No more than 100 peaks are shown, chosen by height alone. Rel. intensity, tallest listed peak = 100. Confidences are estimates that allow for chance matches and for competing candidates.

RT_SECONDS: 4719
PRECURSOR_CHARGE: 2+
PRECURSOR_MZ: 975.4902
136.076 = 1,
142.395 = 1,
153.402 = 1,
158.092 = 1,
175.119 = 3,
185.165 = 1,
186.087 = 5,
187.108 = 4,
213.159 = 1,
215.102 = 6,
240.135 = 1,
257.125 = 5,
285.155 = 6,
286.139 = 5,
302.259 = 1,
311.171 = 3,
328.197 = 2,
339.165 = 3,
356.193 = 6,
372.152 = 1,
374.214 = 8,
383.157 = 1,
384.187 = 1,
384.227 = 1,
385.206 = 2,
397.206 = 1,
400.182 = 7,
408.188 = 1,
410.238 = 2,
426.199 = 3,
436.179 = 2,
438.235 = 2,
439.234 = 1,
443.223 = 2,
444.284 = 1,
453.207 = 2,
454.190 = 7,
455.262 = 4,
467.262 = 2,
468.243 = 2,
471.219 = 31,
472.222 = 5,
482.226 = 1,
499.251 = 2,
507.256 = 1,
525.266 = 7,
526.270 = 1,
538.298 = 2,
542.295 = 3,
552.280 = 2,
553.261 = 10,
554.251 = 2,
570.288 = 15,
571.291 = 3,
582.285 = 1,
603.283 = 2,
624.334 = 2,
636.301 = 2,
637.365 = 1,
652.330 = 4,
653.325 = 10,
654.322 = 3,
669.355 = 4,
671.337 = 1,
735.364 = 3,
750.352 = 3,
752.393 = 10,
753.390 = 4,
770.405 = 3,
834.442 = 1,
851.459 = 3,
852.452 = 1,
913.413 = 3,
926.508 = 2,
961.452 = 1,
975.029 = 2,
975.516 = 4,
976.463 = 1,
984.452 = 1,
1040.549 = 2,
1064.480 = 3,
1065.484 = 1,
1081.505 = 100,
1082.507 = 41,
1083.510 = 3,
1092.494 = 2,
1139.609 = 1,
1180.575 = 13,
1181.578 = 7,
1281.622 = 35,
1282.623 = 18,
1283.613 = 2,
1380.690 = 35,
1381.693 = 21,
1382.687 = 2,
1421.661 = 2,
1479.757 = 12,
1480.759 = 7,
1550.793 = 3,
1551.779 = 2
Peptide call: DVANAVVTVPAYFNDAQR
Reliability: high
Modifications: none
Molecular formula: C86H132N24O28
Calculated monoisotopic mass: 1948.9643 Da
Mass error: +0.8 ppm
Share of listed intensity explained: 82%
From protein: Molecular chaperones GRP78/BiP/KAR2, HSP70 superfamily (HSP, D7FQC8)
Species: Ectocarpus siliculosus
Order taken from the database: D1-V2, N14-D15, A16-Q17
What each peak is:
mz,ion
1081.505,y9
1082.507,y9 isotope
1380.690,y12
1281.622,y11
471.219,b5
1381.693,y12 isotope
1282.623,y11 isotope
570.288,b6
1180.575,y10
1479.757,y13
752.393,b8-H2O
553.261,b6-NH3
374.214,y3
1480.759,y13 isotope
454.190,b5-NH3
1181.578,y10 isotope
400.182,b4
356.193,internal VANA
215.102,b2
285.155,internal VAN
286.139,b3
257.125,internal ANA
186.087,internal AN
472.222,b5 isotope
187.108,a2
652.330,b7-NH3
753.390,b8-H2O isotope
669.355,b7
1083.510,y9 2nd isotope
1064.480,y9-NH3
542.295,a6
175.119,y1
1550.793,y14
571.291,b6 isotope
851.459,b9-H2O
770.405,b8
913.413,y7
750.352,y6
453.207,b5-H2O
443.223,a5
603.283,y5
552.280,b6-H2O
1382.687,y12 2nd isotope
383.157,b4-NH3
384.227,internal NAVV
852.452,b9-NH3
984.452,y8
136.076,imm Y
1065.484,y9-NH3 isotope
158.092,y1-NH3

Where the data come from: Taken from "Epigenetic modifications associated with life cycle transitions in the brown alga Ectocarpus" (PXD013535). Sample from Ectocarpus siliculosus. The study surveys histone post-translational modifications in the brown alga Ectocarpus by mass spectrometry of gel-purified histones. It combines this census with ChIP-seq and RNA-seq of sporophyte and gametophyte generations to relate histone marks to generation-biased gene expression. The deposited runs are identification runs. The sample: strain: Ec32; material: histones from isolated nuclei; extract: acid-extracted histones, SDS-PAGE gel band, protease digest. The protease used was trypsin. Data were collected with HCD fragmentation on Q Exactive HF-X.